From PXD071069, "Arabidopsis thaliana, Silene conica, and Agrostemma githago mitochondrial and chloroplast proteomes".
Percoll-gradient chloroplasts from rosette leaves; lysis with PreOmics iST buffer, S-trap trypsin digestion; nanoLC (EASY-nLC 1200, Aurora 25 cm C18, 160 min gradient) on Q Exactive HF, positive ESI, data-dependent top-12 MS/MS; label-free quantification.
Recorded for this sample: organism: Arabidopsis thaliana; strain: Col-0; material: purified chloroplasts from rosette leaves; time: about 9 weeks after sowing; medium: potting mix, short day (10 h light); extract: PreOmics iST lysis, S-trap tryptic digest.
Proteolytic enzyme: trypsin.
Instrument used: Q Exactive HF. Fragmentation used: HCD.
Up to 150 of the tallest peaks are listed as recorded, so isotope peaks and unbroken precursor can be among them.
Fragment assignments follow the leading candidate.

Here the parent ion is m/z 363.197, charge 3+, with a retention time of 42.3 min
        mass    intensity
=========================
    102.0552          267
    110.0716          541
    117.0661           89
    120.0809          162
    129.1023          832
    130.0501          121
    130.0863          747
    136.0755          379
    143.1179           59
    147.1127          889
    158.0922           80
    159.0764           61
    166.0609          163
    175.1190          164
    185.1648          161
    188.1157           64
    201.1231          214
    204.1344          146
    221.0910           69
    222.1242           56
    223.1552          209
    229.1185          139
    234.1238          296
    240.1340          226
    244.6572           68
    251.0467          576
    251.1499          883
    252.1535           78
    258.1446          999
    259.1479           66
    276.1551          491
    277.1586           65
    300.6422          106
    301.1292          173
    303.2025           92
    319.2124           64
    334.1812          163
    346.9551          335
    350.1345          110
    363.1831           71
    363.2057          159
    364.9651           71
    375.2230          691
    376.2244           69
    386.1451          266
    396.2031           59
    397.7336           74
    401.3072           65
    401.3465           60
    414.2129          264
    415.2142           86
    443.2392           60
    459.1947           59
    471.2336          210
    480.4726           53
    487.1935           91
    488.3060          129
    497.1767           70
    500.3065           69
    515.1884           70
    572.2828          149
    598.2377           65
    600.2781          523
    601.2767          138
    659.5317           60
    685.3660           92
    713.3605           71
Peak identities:
* 102.0552 = imm E
* 110.0716 = imm H
* 129.1023 = y1-H2O
* 130.0863 = y1-NH3
* 136.0755 = imm Y
* 147.1127 = y1
* 188.1157 = y3^2
* 201.1231 = VE-CO internal
* 221.0910 = YG internal
* 223.1552 = a2
* 229.1185 = VE internal
* 244.6572 = y4^2
* 251.1499 = b2
* 252.1535 = b2 13C
* 258.1446 = y2-H2O
* 259.1479 = y2-H2O 13C
* 276.1551 = y2
* 277.1586 = y2 13C
* 300.6422 = b5^2
* 301.1292 = HY internal
* 350.1345 = YGE internal
* 375.2230 = y3
* 376.2244 = y3 13C
* 396.2031 = b3-H2O
* 414.2129 = b3
* 415.2142 = b3 13C
* 443.2392 = a4
* 471.2336 = b4
* 487.1935 = HYGE internal
* 488.3060 = y4
* 572.2828 = a5
* 600.2781 = b5
* 601.2767 = b5 13C
* 685.3660 = a6
* 713.3605 = b6
Call: LHYGELVEK [0.99]
Mods: none
Calculated mass: 1086.5710 Da
Bonds covered: 7 of 8
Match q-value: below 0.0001
Order taken from the database: L1-H2